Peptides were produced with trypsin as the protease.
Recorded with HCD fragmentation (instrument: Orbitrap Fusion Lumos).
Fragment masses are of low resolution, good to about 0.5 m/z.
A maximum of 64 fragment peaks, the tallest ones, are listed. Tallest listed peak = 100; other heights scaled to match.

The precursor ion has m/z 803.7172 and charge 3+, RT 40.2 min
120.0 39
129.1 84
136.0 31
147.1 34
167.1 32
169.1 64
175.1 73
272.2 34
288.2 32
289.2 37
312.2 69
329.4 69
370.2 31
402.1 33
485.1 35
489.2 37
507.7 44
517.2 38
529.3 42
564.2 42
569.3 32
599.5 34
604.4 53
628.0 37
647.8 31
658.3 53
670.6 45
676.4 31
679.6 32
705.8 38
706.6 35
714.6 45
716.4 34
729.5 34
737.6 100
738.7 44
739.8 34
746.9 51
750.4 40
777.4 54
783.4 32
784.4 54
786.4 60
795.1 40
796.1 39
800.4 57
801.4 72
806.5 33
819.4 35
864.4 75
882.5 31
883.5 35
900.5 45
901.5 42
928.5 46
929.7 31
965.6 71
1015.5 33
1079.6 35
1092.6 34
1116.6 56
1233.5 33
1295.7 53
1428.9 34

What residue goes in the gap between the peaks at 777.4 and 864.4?
The step is 87.0; serine (S) has residue mass 87.0 and matches it.

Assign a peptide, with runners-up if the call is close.
* QC[Carbamidomethyl]LTTSAGVPVDTNTSTM[Oxidation]TVGPR	99%

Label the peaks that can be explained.
y(1)+ at 175.1, y(2)+ at 272.2, b(2)+ at 289.2, y(3)+ at 329.4, y(5)+ at 529.3, b(5)+ at 604.4, y(6)+ at 676.4, y(7)+ at 777.4, b(8)-H2O+ at 801.4, b(8)+ at 819.4, y(8)+ at 864.4, b(9)-H2O+ at 900.5, y(9)+ at 965.6, b(10)+ at 1015.5, y(10)+ at 1079.6, y(12)+ at 1295.7

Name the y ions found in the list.
y1, y2, y3, y5, y6, y7, y8, y9, y10 and y12.

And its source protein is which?
Catalase (A0A913WTG8), residues 23 to 45 (not unique: other genes encoding it, 1).